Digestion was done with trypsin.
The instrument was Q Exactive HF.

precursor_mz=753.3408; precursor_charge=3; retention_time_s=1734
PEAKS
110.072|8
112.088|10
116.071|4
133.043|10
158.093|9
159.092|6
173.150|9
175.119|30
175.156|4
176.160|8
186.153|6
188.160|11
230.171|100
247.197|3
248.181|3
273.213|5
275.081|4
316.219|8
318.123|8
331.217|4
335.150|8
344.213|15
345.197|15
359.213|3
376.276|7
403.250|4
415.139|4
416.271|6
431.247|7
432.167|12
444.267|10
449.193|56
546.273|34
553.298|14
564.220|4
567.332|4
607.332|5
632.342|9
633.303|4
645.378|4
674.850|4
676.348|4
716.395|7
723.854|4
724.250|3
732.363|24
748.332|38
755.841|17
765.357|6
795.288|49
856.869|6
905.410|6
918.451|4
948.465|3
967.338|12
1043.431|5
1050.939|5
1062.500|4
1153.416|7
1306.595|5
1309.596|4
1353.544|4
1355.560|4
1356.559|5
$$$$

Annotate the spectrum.
112.09 (R-NH3 immonium) | 133.04 (C(cam) immonium) | 158.09 (y1-NH3) | 159.09 (W immonium) | 175.12 (y1) | 230.17 (tag ion) | 275.08 (internal-NC[Carbamidomethyl]) | 316.22 (a1) | 318.12 (y2-NH3) | 335.15 (y2) | 344.21 (b1) | 403.25 (a2) | 431.25 (b2) | 432.17 (y3-NH3) | 449.19 (y3) | 546.27 (b3) | 553.30 (b6++) | 564.22 (y4) | 633.30 (b4) | 674.85 (b8++) | 716.40 (internal-DK[TMT6plex]WG) | 723.85 (b9-NH3++) | 724.25 (y5) | 732.36 (b9++) | 748.33 (b5) | 755.84 (y10++) | 795.29 (y6) | 856.87 (y12++) | 905.41 (b12++) | 967.34 (y8) | 1153.42 (y9)

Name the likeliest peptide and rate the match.
[TMT6plex]-NSDSDK[TMT6plex]WGDAC[Carbamidomethyl]DNC[Carbamidomethyl]R
Confidence: 99%
Lower-ranked matches: n/a

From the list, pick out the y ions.
y1, y2, y3, y4, y5, y6, y8, y9, y10 and y12.

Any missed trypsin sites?
1, on the C-terminal side of K6.

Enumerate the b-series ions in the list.
b1, b2, b3, b4, b5, b6, b8, b9 and b12.

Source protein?
Cartilage oligomeric matrix protein (Comp, Q9R0G6), residues 336 to 350 (not unique: other genes encoding it, 1).